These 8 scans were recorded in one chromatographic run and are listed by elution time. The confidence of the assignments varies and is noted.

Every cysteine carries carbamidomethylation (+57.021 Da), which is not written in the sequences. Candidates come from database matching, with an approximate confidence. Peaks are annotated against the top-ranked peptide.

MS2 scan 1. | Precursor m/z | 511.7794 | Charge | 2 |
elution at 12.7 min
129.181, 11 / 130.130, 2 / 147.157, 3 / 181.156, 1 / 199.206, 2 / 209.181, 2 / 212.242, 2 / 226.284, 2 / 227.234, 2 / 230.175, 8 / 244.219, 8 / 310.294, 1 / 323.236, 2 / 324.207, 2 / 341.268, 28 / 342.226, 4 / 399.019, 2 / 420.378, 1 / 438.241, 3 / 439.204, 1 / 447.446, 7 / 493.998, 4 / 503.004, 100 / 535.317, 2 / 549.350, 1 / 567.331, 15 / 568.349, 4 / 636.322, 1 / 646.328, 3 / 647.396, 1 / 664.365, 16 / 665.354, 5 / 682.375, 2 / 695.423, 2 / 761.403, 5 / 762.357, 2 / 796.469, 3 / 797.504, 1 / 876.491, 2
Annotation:
mz,ion
438.241,b4-H2O+
762.357,b7-NH3+
796.469,y7+
876.491,y8-NH3+
Peptide: EPTKPEPPK
Posterior probability: 0.60

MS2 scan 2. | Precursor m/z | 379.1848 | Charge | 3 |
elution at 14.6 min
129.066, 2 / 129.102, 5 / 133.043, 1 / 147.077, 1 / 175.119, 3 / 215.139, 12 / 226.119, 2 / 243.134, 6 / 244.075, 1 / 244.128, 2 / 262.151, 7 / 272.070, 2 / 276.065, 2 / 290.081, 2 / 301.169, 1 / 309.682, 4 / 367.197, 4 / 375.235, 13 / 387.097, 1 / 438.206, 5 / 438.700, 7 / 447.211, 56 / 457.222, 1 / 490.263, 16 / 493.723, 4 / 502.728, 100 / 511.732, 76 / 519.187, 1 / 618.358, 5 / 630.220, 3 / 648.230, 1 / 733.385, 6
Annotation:
mz,ion
133.043,imm. C(cam)
175.119,y1+
215.139,a2+
243.134,b2+
244.128,internal DK
262.151,y2+
272.070,internal EC-H2O
276.065,internal CD
290.081,internal EC
301.169,y5-NH3++
309.682,y5++
367.197,y6++
375.235,y3+
438.206,y7-H2O++
438.700,y7-NH3++
447.211,y7++
490.263,y4+
502.728,y8-H2O++
511.732,y8++
519.187,internal CDKD
618.358,y5+
733.385,y6+
Peptide: IECDKDLSR
Posterior probability: 0.99

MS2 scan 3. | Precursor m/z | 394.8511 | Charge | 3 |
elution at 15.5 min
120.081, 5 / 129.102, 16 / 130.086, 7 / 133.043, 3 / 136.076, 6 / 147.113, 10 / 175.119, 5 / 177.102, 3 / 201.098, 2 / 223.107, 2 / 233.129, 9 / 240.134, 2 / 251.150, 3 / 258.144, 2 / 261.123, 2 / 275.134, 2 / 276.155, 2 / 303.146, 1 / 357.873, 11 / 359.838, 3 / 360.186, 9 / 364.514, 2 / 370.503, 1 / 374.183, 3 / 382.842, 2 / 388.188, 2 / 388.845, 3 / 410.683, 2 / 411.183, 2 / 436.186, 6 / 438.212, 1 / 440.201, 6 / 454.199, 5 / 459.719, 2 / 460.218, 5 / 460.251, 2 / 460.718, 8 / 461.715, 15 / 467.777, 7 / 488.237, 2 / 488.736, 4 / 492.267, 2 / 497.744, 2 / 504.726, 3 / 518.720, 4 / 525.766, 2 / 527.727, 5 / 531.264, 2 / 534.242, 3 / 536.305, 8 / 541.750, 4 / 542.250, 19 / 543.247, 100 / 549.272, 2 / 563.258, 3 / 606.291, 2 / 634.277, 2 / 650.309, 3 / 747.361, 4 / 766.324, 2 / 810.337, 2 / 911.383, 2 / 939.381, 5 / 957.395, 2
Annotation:
mz,ion
129.102,y1-H2O+
130.086,y1-NH3+
133.043,imm. C(cam)
136.076,imm. Y
147.113,y1+
233.129,a2+
258.144,y2-H2O+
261.123,b2+
276.155,y2+
374.183,b6++
388.845,parent-H2O+++
436.186,y3+
454.199,b7++
461.715,y7++
518.720,b8++
531.264,y4-H2O+
534.242,y8-H2O++
543.247,y8++
549.272,y4+
606.291,y5+
634.277,b5+
747.361,b6+
766.324,y6+
Peptide: PYRCGLCEK
Posterior probability: 0.99

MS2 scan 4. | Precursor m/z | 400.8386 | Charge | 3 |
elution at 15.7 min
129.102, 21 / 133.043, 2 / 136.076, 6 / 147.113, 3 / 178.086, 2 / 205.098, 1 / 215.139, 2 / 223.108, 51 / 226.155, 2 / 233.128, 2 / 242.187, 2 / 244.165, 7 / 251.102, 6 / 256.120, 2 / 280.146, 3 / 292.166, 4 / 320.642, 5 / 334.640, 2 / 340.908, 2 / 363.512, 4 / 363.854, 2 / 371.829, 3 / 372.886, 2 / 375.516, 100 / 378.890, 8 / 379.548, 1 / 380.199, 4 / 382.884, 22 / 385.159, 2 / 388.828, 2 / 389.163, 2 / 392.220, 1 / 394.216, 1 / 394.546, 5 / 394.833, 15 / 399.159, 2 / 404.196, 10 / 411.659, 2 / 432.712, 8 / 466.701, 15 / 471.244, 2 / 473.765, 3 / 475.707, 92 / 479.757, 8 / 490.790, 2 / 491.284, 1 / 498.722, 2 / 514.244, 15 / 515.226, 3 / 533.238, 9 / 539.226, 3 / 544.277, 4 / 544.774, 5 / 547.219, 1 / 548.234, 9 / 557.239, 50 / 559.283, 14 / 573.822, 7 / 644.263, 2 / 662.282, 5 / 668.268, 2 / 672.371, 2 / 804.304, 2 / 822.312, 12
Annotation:
mz,ion
129.102,y1-H2O+
133.043,imm. C(cam)
136.076,imm. Y
147.113,y1+
223.108,a2+
226.155,y2-H2O+
244.165,y2+
251.102,b2+
292.166,internal YK
334.640,b5++
371.829,y8+++
394.833,parent-H2O+++
399.159,b6++
404.196,y3+
411.659,y6++
466.701,y7-H2O++
475.707,y7++
515.226,y4-H2O+
533.238,y4+
539.226,b4+
547.219,internal KCEE
548.234,y8-H2O++
557.239,y8++
662.282,y5+
668.268,b5+
804.304,y6-H2O+
822.312,y6+
Peptide: SYKCEECPK
Posterior probability: 0.99

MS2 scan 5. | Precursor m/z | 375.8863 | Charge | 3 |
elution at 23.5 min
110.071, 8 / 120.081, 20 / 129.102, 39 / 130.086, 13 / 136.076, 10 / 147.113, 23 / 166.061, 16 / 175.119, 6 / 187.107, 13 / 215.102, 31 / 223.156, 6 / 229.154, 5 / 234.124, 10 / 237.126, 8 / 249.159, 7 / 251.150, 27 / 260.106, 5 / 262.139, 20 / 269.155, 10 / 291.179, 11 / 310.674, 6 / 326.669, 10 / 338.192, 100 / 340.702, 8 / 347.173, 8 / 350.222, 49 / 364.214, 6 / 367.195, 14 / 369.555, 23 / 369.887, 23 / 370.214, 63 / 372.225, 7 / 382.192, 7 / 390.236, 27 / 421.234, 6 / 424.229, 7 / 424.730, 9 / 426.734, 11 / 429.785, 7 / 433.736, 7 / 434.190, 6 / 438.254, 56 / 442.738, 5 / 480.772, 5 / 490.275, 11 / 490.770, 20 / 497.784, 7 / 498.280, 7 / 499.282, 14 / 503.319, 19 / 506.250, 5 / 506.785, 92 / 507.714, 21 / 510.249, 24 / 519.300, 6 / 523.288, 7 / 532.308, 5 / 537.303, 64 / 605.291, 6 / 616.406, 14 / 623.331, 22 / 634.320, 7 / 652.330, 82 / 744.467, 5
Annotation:
mz,ion
110.071,imm. H
129.102,y1-H2O+
130.086,y1-NH3+
147.113,y1+
187.107,y3-NH3++
223.156,a2+
251.150,b2+
260.106,internal MQ
262.139,y2+
338.192,y8+++
369.887,parent-H2O+++
370.214,parent-NH3+++
372.225,y3-H2O+
382.192,b3+
390.236,y3+
438.254,y7++
490.275,b8++
497.784,y8-H2O++
503.319,y4+
506.785,y8++
510.249,b4+
616.406,y5+
623.331,b5+
744.467,y6+
Peptide: IHMQLIKDK
Posterior probability: 0.99

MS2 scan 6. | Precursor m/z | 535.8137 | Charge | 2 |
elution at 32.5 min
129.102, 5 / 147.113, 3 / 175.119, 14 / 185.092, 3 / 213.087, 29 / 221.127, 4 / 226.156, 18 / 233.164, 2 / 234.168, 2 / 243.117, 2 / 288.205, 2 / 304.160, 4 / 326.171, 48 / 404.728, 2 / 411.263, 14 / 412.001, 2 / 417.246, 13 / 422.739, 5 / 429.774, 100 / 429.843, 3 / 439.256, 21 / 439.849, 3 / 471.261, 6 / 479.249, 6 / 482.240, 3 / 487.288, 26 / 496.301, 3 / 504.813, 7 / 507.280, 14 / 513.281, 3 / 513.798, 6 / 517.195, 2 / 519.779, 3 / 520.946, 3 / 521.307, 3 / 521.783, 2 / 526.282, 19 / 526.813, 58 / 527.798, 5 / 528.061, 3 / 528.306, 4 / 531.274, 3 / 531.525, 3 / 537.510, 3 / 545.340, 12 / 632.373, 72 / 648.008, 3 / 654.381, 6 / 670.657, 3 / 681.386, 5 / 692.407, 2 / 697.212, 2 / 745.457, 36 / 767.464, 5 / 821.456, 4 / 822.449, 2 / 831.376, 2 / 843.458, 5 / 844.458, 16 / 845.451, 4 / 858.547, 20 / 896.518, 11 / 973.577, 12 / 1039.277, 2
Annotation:
mz,ion
175.119,y1+
185.092,a2+
213.087,b2+
304.160,y2+
326.171,b3+
411.263,a4+
417.246,y3+
429.774,y7++
439.256,b4+
487.288,y8++
526.282,b5+
526.813,parent-H2O++
545.340,y4+
632.373,y5+
654.381,b6+
745.457,y6+
767.464,b7+
858.547,y7+
896.518,b8+
973.577,y8+
Peptide: PDLISKLER
Posterior probability: 0.99

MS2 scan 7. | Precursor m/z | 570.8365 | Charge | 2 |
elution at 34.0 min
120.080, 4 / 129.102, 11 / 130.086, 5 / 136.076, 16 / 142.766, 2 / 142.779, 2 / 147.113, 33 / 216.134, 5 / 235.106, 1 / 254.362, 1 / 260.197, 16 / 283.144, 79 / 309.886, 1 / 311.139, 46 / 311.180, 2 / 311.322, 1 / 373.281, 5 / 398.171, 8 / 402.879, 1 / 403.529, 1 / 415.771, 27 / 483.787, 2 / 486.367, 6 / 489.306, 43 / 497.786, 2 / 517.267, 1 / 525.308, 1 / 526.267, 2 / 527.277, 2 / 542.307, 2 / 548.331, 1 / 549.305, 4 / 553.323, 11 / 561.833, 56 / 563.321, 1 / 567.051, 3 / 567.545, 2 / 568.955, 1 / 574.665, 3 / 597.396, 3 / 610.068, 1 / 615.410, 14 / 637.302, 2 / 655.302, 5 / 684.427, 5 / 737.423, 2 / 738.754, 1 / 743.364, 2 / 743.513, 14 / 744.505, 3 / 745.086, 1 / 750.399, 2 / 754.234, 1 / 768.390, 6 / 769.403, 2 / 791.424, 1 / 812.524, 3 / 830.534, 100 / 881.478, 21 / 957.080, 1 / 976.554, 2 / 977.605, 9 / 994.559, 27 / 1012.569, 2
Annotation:
mz,ion
120.080,imm. F
129.102,y1-H2O+
130.086,y1-NH3+
136.076,imm. Y
147.113,y1+
216.134,internal SK
235.106,internal FS
260.197,y2+
283.144,a2+
311.139,b2+
373.281,y3+
398.171,b3+
415.771,y7++
486.367,y4+
489.306,y8++
497.786,b8++
526.267,b4+
561.833,parent-H2O++
597.396,y5-H2O+
615.410,y5+
637.302,b5-H2O+
655.302,b5+
768.390,b6+
812.524,y7-H2O+
830.534,y7+
881.478,b7+
976.554,b8-H2O+
977.605,y8+
994.559,b8+
Peptide: YFSKELLLK
Posterior probability: 0.99

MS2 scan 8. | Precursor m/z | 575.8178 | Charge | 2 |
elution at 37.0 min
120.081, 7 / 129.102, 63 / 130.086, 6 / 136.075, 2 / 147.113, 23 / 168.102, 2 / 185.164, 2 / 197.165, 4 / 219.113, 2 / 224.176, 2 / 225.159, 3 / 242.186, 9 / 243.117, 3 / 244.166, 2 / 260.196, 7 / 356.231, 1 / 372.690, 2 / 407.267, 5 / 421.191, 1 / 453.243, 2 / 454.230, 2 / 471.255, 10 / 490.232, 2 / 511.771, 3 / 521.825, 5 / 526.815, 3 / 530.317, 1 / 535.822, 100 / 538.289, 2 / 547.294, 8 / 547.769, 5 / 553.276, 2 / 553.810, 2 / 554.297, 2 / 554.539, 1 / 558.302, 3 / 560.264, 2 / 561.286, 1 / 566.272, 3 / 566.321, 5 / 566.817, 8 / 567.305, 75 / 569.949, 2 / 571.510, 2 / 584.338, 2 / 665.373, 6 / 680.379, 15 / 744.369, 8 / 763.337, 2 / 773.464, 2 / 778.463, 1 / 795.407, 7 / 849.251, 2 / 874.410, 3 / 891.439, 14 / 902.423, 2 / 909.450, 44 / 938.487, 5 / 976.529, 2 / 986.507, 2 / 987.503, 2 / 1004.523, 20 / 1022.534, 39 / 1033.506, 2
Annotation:
mz,ion
120.081,imm. F
129.102,y1-H2O+
130.086,y1-NH3+
147.113,y1+
224.176,b2-H2O+
225.159,b2-NH3+
242.186,b2+
260.196,y2+
356.231,b3+
372.690,b6++
407.267,y3+
421.191,internal LCF
453.243,b4-H2O+
454.230,b4-NH3+
471.255,b4+
511.771,y8++
566.817,parent-H2O++
584.338,b5+
680.379,y5+
744.369,b6+
795.407,y6+
874.410,b7-NH3+
891.439,b7+
909.450,y7+
976.529,a8+
986.507,b8-H2O+
987.503,b8-NH3+
1004.523,b8+
1022.534,y8+
Peptide: KLNDLCFLK
Posterior probability: 0.99

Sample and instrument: Fragmentation mode: HCD. No biological sample was used; the peptides were synthesised.